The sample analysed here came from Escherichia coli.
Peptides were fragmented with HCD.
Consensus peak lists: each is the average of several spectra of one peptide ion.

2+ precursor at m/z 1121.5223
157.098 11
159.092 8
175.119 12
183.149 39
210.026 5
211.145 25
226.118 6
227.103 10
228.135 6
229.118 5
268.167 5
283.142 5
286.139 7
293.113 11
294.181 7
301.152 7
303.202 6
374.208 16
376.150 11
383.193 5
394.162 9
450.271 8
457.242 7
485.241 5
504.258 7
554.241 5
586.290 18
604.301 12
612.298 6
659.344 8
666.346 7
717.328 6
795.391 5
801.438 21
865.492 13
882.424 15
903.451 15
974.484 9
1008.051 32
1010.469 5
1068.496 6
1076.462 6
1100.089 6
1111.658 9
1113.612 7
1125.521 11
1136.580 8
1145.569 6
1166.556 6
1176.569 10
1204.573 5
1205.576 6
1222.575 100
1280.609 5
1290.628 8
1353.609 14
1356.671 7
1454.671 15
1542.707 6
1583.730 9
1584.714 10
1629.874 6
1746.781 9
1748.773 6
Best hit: GVEPIYETMPGWSES[+27.9949]TFGVK
Est. probability: 0.70
Other contenders: GVEPIYETMPGWSEST[+27.9949]FGVK [0.25]
Localization is not certain.
Organism: Escherichia coli
Ion assignments (best match): b2 (157.10); W immonium (159.09); b3 (286.14); y3 (303.20); internal PIY (374.21); internal YET-H2O (376.15); b4 (383.19); internal YET (394.16); y4 (450.27); internal PIYET (604.30); b6 (659.34); y6 (666.35); y7 (795.39); y8 (882.42); y9 (1068.50); y10 (1125.52); y11-H2O (1204.57); y11-H2O isotope (1205.58); y11 (1222.58); y12 (1353.61); y13 (1454.67); y14 (1583.73); y14 isotope (1584.71); y15 (1746.78)